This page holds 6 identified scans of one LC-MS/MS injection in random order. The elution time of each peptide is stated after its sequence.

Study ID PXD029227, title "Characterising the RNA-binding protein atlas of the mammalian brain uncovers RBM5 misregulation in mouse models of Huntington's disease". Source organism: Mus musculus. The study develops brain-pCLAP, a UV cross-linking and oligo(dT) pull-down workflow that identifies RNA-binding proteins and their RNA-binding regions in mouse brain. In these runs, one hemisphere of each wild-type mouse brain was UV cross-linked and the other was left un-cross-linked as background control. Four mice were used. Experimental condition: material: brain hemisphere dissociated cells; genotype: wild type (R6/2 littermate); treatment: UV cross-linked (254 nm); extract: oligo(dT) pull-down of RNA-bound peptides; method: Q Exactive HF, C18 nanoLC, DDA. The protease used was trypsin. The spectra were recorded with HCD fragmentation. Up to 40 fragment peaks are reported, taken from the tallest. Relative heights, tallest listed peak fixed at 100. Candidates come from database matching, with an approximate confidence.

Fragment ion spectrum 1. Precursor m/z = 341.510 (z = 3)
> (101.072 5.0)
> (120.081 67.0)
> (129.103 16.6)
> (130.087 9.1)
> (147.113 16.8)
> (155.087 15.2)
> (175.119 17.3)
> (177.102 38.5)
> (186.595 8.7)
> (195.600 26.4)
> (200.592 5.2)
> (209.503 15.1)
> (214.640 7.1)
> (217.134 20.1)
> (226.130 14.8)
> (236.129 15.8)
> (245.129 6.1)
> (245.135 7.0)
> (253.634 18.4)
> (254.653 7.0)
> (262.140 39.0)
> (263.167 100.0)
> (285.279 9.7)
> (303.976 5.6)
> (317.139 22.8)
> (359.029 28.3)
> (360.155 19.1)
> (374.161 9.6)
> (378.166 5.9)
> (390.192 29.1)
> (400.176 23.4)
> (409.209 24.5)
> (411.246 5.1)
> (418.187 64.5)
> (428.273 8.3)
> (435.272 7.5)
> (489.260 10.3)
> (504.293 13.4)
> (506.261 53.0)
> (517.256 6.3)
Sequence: RC(+57.02)TVPFDK
Probability correct: 99%
What each peak is:
| m/z | ion |
|---|---|
| 120.08 | F immonium |
| 129.10 | y1-H2O |
| 130.09 | y1-NH3 |
| 147.11 | y1 |
| 200.59 | b3-H2O 2+ |
| 217.13 | PF-CO internal |
| 236.13 | y6 3+ |
| 245.13 | PF internal |
| 253.63 | y4 2+ |
| 262.14 | y2 |
| 317.14 | b2 |
| 360.16 | PFD internal |
| 390.19 | a3 |
| 400.18 | b3-H2O |
| 409.21 | y3 |
| 418.19 | b3 |
| 489.26 | a4 |
| 506.26 | y4 |
| 517.26 | b4 |
Elution time: 23.4 minutes

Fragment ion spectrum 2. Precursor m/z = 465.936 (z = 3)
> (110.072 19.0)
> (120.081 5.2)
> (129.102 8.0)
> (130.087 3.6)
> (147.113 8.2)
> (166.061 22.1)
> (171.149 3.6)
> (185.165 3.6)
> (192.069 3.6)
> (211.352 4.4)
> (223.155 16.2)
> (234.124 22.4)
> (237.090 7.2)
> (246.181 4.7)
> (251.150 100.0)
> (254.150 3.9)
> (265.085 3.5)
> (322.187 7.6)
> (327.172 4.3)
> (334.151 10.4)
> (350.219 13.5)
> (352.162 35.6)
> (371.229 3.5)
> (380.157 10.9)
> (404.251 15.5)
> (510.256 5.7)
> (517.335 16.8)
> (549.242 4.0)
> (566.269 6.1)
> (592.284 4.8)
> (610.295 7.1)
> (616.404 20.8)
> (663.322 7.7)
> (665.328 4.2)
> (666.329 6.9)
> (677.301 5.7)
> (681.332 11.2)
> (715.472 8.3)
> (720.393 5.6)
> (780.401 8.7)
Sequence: LSHANSAVVLSAVK
Probability correct: 95%
Alternative assignments: LHSANSAVVLSAVK (5%)
What each peak is (first sequence):
| m/z | ion |
|---|---|
| 110.07 | H immonium |
| 129.10 | y1-H2O |
| 130.09 | y1-NH3 |
| 147.11 | y1 |
| 246.18 | y2 |
| 371.23 | VLSA internal |
| 404.25 | y4 |
| 517.34 | y5 |
| 592.28 | b6-H2O |
| 610.30 | b6 |
| 616.40 | y6 |
| 663.32 | b7-H2O |
| 681.33 | b7 |
| 715.47 | y7 |
| 780.40 | b8 |
Elution time: 37.1 minutes

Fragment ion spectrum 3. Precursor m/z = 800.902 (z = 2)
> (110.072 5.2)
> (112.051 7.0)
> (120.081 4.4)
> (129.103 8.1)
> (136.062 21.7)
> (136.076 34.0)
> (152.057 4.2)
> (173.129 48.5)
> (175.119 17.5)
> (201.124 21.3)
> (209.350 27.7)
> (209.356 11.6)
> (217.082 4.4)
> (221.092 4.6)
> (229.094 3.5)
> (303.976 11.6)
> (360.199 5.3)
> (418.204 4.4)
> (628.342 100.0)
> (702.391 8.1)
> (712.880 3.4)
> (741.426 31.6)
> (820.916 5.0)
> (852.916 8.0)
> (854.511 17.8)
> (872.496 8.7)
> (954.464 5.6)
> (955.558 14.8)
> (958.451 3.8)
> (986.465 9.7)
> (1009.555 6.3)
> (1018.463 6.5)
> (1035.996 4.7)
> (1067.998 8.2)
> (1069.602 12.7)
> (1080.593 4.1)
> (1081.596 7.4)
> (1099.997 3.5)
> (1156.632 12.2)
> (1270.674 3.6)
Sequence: TDNNSNTLLPLQDR
Probability correct: 99%
What each peak is:
| m/z | ion |
|---|---|
| 175.12 | y1 |
| 217.08 | b2 |
| 229.09 | NN internal |
| 418.20 | y3 |
| 628.34 | y5 |
| 741.43 | y6 |
| 854.51 | y7 |
| 955.56 | y8 |
| 1069.60 | y9 |
| 1156.63 | y10 |
| 1270.67 | y11 |
Elution time: 47.7 minutes

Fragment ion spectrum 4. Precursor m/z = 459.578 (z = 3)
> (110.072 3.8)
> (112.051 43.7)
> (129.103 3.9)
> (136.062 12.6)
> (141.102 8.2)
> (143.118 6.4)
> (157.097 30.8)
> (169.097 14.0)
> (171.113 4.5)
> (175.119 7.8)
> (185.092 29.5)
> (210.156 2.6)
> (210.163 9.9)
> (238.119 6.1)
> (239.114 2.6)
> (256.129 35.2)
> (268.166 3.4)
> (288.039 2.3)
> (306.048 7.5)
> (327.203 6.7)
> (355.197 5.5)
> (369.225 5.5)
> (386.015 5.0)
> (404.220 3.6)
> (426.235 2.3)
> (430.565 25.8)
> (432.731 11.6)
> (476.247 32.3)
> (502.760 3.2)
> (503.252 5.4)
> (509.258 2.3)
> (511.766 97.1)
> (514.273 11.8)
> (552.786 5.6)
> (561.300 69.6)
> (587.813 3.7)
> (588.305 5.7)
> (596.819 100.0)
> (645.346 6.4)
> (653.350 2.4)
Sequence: SPAVASGHRPGAGGR
Probability correct: 99%
What each peak is:
| m/z | ion |
|---|---|
| 110.07 | H immonium |
| 141.10 | PA-CO internal |
| 143.12 | AV-CO internal |
| 157.10 | a2 |
| 169.10 | PA internal |
| 171.11 | AV internal |
| 175.12 | y1 |
| 185.09 | b2 |
| 238.12 | b3-H2O |
| 256.13 | b3 |
| 268.17 | PAV internal |
| 327.20 | a4 |
| 355.20 | b4 |
| 404.22 | y8 2+ |
| 426.24 | b5 |
| 430.57 | y14 3+ |
| 432.73 | y9 2+ |
| 476.25 | y10 2+ |
| 502.76 | y11-H2O 2+ |
| 503.25 | y11-NH3 2+ |
| 511.77 | y11 2+ |
| 514.27 | y6 |
| 552.79 | y12-NH3 2+ |
| 561.30 | y12 2+ |
| 587.81 | y13-H2O 2+ |
| 588.31 | y13-NH3 2+ |
| 596.82 | y13 2+ |
| 645.35 | y14 2+ |
| 653.35 | y7-NH3 |
Elution time: 11.1 minutes

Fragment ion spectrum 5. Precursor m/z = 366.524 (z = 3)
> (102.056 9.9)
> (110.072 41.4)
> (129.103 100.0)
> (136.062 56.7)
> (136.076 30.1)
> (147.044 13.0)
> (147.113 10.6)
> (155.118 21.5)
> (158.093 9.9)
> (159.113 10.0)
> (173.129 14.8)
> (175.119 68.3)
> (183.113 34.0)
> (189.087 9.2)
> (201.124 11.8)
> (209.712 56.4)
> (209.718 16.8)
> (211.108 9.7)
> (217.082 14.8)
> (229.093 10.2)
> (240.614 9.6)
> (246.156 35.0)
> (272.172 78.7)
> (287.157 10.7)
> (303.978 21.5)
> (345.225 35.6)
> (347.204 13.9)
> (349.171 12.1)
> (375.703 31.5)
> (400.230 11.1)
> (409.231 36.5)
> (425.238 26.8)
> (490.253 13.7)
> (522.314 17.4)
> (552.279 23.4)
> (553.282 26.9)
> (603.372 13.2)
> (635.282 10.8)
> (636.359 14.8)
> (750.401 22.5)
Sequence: M(+15.99)TVNNLHPR
Probability correct: 99%
What each peak is:
| m/z | ion |
|---|---|
| 110.07 | H immonium |
| 158.09 | y1-NH3 |
| 175.12 | y1 |
| 272.17 | y2 |
| 375.70 | y6 2+ |
| 409.23 | y3 |
| 425.24 | y7 2+ |
| 522.31 | y4 |
| 636.36 | y5 |
| 750.40 | y6 |
Elution time: 14.8 minutes

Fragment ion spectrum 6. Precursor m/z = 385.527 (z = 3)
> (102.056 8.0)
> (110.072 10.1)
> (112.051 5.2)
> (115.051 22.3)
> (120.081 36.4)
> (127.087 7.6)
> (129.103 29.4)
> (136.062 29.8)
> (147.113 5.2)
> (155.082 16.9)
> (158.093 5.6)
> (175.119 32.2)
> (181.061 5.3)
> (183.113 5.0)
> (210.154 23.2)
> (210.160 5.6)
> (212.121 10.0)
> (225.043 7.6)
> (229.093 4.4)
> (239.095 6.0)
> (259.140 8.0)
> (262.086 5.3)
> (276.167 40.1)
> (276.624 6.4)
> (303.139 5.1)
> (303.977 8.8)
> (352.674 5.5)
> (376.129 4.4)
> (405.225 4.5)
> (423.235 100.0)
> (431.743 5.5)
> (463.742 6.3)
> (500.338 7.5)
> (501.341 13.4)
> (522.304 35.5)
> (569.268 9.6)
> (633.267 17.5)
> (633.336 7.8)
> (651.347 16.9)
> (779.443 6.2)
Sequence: GGNM(+15.99)KEVFTR
Probability correct: 99%
What each peak is:
| m/z | ion |
|---|---|
| 102.06 | E immonium |
| 115.05 | b2 |
| 120.08 | F immonium |
| 158.09 | y1-NH3 |
| 175.12 | y1 |
| 212.12 | y3 2+ |
| 229.09 | b3 |
| 259.14 | y2-NH3 |
| 262.09 | NM(+15.99) internal |
| 276.17 | y2 |
| 376.13 | b4 |
| 405.23 | y3-H2O |
| 423.24 | y3 |
| 431.74 | y7-CH4SO 2+ |
| 463.74 | y7 2+ |
| 522.30 | y4 |
| 569.27 | b6-CH4SO |
| 633.27 | b6 |
| 633.34 | y5-H2O |
| 651.35 | y5 |
| 779.44 | y6 |
Elution time: 16.4 minutes